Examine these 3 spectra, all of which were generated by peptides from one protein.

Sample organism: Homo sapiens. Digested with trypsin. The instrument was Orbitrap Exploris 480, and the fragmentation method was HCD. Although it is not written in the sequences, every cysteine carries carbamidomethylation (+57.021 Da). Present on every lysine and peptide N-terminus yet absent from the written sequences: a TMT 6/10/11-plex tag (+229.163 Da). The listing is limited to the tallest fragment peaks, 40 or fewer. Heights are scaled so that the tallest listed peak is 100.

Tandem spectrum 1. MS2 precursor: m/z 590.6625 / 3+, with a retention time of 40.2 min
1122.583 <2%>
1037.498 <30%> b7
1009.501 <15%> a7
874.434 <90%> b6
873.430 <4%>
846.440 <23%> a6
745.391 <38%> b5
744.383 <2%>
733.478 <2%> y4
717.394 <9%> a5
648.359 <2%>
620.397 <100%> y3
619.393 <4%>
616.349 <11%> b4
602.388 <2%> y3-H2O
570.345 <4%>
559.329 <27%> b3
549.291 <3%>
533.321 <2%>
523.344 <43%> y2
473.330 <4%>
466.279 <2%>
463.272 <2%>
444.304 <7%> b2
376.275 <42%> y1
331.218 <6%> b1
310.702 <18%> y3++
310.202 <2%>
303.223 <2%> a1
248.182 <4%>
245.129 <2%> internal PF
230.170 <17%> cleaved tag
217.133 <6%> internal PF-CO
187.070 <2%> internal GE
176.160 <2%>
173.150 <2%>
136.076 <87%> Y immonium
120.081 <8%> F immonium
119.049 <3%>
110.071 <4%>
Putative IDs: {"TIDGEEYIPFK": "99%"}

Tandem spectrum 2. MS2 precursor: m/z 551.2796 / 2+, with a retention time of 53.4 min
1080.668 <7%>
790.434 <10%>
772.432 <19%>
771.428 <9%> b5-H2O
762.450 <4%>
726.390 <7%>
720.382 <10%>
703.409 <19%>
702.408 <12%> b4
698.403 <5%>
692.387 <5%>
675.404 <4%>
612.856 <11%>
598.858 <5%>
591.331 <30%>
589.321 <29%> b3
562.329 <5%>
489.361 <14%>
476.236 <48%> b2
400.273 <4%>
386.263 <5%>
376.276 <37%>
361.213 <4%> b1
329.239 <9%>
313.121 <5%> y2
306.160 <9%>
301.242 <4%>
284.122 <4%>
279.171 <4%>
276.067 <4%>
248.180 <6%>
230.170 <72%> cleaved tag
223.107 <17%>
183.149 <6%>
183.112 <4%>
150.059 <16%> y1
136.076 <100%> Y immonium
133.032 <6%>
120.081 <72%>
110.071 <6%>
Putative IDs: {"MDILSYM": "99%"}

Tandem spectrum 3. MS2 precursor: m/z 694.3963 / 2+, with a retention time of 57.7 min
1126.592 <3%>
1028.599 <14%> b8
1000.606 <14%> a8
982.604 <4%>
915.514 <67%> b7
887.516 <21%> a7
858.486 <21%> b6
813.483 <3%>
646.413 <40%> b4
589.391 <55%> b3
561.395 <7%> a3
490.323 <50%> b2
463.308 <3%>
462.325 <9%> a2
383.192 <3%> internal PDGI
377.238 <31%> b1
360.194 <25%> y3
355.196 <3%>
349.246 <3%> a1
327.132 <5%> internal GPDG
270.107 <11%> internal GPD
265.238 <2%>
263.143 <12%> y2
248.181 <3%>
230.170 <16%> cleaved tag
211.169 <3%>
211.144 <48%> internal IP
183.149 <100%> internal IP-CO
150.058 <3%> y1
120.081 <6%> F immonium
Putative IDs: {"FLVGPDGIPIM": "99%"}

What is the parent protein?
Glutathione peroxidase 3 (GPX3, P22352).

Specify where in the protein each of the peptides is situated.
TIDGEEYIPFK (47-57), FLVGPDGIPIM (186-196), MDILSYM (209-215).

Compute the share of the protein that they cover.
They cover 29 of 226 residues (13%).